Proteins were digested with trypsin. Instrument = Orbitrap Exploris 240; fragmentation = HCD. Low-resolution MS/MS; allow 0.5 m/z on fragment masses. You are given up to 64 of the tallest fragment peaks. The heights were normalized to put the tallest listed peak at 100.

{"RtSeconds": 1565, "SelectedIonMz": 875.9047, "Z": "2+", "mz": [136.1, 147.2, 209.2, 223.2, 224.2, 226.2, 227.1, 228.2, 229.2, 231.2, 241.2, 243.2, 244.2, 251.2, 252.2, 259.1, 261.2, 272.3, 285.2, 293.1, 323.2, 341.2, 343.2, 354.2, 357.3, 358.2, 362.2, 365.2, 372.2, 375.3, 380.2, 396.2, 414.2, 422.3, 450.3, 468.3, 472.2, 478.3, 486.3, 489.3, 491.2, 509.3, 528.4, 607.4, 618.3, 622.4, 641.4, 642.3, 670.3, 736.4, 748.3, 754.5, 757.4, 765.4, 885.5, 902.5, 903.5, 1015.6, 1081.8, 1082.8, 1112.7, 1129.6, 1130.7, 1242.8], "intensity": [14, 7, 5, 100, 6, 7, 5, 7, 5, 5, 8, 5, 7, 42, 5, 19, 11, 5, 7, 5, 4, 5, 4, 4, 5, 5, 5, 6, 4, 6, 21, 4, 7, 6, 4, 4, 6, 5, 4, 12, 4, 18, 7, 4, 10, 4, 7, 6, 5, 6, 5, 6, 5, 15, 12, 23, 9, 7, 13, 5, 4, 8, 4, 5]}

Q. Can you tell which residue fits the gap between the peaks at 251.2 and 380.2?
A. For a gap of 129.0, the match is glutamate (E), with residue mass 129.0.

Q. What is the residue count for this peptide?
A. Residues: 14.

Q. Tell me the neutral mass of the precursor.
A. 1749.795 Da, from (m/z − 1.00728) × 2.

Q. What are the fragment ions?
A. [(147.2, "y1"), (261.2, "y2"), (375.3, "y3"), (489.3, "y4"), (618.3, "y5"), (765.4, "y6"), (902.5, "y7"), (1015.6, "y8"), (1129.6, "y9"), (1242.8, "y10"), (251.2, "b2"), (380.2, "b3"), (509.3, "b4"), (622.4, "b5"), (736.4, "b6"), (243.2, "y2-H2O"), (244.2, "y2-NH3"), (357.3, "y3-H2O"), (358.2, "y3-NH3"), (472.2, "y4-NH3"), (748.3, "y6-NH3"), (885.5, "y7-NH3"), (1112.7, "y9-NH3"), (362.2, "b3-H2O"), (491.2, "b4-H2O"), (223.2, "a2"), (136.1, "imm. Y"), (903.5, "y7 isotope"), (1130.7, "y9 isotope")]

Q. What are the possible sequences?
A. SYEELNIHFENNNK [0.99]

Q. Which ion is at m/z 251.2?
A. m/z 251.2: b2, the first 2 residues (SY), charge 1+.

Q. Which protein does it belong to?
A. Dolichyl-diphosphooligosaccharide--protein glycosyltransferase subunit 1 (Rpn1, A0A7M6UGK8), residues 209 to 222.